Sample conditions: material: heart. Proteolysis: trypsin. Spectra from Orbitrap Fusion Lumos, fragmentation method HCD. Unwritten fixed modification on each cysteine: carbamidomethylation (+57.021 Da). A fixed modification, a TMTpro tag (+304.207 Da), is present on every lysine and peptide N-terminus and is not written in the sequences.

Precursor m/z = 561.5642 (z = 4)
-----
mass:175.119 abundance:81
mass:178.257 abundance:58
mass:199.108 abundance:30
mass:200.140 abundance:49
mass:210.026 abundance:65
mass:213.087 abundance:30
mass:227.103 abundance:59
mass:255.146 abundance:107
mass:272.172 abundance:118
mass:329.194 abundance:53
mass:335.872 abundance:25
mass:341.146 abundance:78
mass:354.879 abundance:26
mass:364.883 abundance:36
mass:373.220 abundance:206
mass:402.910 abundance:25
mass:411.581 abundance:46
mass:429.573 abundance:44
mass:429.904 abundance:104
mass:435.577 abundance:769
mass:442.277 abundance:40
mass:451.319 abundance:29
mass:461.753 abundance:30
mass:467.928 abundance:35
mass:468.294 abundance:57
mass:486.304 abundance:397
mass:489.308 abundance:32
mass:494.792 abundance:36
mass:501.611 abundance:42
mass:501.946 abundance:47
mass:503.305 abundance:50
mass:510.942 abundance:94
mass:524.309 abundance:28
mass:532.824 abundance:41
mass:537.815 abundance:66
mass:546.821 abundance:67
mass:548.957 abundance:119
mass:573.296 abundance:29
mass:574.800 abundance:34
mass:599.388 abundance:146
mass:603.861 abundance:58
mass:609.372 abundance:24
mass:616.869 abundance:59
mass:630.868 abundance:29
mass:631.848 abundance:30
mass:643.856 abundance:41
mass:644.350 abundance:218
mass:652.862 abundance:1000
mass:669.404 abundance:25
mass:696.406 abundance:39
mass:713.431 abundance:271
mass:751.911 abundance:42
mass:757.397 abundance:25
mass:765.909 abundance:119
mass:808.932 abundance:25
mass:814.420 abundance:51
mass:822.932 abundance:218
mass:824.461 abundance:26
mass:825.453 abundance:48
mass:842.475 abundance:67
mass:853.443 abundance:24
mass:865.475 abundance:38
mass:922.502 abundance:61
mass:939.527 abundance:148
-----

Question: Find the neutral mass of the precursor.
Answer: 2242.228 Da, from (m/z − 1.00728) × 4.

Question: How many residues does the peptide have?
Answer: Peptide length = 17 residues.

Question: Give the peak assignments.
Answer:
175.119  y1
272.172  y2
373.220  y3
486.304  y4
599.388  y5
713.431  y6
842.475  y7
939.527  y8
503.305  b6++
335.872  b6+++
546.821  b7++
364.883  b7+++
652.862  b9++
435.577  b9+++
467.928  b10+++
765.909  b11++
510.942  b11+++
822.932  b12++
548.957  b12+++
255.146  y2-NH3
468.294  y4-H2O
696.406  y6-NH3
824.461  y7-H2O
825.453  y7-NH3
922.502  y8-NH3
461.753  y8-NH3++
494.792  b6-NH3++
537.815  b7-H2O++
643.856  b9-H2O++
644.350  b9-NH3++
757.397  b11-NH3++
814.420  b12-NH3++
199.108  int. TP
213.087  int. PD
227.103  int. PE
341.146  int. PEN

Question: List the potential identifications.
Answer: RRPGPHSPDPENLLTPR
ID confidence: very strong
Other possibilities: -